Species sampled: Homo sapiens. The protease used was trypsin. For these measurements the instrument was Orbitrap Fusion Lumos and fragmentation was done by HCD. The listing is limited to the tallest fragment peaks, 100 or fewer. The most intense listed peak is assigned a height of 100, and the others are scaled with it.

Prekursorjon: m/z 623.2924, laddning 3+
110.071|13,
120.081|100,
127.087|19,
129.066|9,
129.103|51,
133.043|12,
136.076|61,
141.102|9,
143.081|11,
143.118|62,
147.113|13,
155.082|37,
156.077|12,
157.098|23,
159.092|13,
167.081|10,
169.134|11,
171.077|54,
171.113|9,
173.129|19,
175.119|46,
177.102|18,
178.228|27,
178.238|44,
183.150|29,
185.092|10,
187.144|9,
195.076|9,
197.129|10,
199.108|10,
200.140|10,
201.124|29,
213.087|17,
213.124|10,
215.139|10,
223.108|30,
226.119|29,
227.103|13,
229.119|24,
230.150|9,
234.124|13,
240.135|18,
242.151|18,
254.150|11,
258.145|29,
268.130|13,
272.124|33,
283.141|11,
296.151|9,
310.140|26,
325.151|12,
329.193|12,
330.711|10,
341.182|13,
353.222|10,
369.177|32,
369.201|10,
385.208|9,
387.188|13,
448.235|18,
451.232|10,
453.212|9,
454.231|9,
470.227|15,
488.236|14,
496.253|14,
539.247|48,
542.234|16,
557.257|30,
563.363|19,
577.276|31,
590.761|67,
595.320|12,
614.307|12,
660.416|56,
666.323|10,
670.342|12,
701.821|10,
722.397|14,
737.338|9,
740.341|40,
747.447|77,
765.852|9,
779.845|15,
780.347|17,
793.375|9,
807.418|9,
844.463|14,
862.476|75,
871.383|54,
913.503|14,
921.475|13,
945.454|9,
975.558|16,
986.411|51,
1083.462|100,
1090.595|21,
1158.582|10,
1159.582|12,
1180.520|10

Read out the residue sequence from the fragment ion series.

Given a precursor m/z of 623.2924 and a charge of 3+, the neutral mass equals 1866.855 Da.

In the y series, reading runs from the C-terminus and begins at water plus a proton (19.018):
y1 175.119: +156.101 = R
y3 448.235: +273.116 = a gap that fits C(+57.02) + L/I, or S + W (order open)
y4 577.276: +129.041 = E
y5 740.341: +163.065 = Y
y6 871.383: +131.042 = M
y7 986.411: +115.028 = D
y8 1083.462: +97.051 = P
y9 1180.520: +97.058 = P
Last y ion to MH+: 687.34 = a gap, not read here

b series, read from the N-terminus, beginning at a proton (1.007):
b1 171.113: +170.106 = L/I with the terminal +57.02
b2 258.145: +87.032 = S
b3 387.188: +129.043 = E
b4 488.236: +101.048 = T

Joining the ladders at b 488.236 and y 1180.520: 200.11 = a gap that fits L/I + S, or T + V (order open)

Sequence with mass gaps: [Carbamidomethyl]-LSET(200.11 Da)PPDMYE(273.116 Da)R. L is written for L/I.

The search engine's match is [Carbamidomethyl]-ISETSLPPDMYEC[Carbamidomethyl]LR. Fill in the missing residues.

200.11 = SL (calculated 200.116)
273.116 = C[Carbamidomethyl]L (calculated 273.115)
The peptide's calculated mass is 1866.849 Da.

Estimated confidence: 85%
Fragment annotation: y1+ 175.119 | y3+ 448.235 | y4+ 577.276 | y5+ 740.341 | y6+ 871.383 | y7+ 986.411 | y8+ 1083.462 | y8++ 542.234 | y9+ 1180.520 | y9++ 590.761 | b1+ 171.113 | b2+ 258.145 | b3+ 387.188 | b4+ 488.236 | b2-H2O+ 240.135 | b3-H2O+ 369.177 | b4-H2O+ 470.227 | b5-H2O+ 557.257 | b6-H2O+ 670.342 | a1+ 143.118 | a2+ 230.150 | internal PPD 310.140 | imm(C(cam)) 133.043 | imm(Y) 136.076